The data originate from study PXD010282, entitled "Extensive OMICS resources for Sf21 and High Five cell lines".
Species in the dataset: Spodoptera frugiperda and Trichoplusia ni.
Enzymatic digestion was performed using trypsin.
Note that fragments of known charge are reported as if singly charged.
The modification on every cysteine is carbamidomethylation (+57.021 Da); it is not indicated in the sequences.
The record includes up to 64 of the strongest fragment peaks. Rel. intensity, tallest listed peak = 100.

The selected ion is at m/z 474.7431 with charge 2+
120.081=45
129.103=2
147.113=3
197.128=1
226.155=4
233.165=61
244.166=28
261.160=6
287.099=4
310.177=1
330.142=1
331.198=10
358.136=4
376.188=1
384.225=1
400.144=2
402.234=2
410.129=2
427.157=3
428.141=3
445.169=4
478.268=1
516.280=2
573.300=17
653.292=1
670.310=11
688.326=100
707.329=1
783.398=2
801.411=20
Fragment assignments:
147.113  y1 +K
244.166  y2 +P
331.198  y3 +S
402.234  y4 +A
516.280  y5 +N
573.300  y6 +G
688.326  y7 +D
801.411  y8 +I
261.160  b2 +FI
376.188  b3 +D
129.103  y1-H2O
226.155  y2-H2O
384.225  y4-H2O
670.310  y7-H2O
783.398  y8-H2O
233.165  a2
287.099  internal-DGN
330.142  internal-GNAS
358.136  internal-DGNA
120.081  immonium F
Peptide call: FIDGNASPK
Match probability: 99%
Precursor mass error: +0.4 ppm; Cleavages seen: 8 of 8; Measured neutral mass: 947.472 Da; Order not shown by the fragments: none